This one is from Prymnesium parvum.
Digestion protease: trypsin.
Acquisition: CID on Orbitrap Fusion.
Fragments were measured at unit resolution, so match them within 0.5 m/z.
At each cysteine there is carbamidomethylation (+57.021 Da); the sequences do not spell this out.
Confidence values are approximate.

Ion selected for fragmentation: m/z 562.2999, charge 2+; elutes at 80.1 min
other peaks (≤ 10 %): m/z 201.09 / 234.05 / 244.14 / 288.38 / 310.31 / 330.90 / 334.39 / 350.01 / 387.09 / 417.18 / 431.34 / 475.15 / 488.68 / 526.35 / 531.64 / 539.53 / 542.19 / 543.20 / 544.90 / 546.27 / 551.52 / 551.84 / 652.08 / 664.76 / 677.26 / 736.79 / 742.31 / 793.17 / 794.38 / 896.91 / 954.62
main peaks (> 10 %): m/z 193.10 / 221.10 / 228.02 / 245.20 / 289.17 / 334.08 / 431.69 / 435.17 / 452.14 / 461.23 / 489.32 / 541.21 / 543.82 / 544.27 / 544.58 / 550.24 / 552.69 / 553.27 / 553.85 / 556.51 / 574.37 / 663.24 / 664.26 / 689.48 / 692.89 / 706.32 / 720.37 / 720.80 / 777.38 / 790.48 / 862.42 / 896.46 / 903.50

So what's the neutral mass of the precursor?
Applying (m/z − 1.00728) × 2 yields 1122.585 Da.

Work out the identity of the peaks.
* 461.23 = y4
* 574.37 = y5 +L
* 689.48 = y6 +D
* 790.48 = y7 +T
* 903.50 = y8 +L
* 221.10 = b2 +GY
* 334.08 = b3 +L
* 435.17 = b4 +T
* 550.24 = b5 +D
* 663.24 = b6 +L
* 777.38 = b7 +N
* 417.18 = b4-18
* 193.10 = a2
* 553.27 = precursor-18(2+)

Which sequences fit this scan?
GYLTDLNSIK (near certain, 99%)

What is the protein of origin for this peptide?
PRP1 splicing factor N-terminal domain-containing protein (AB1Y20_001485, A0AB34K8T4), residues 232 to 241.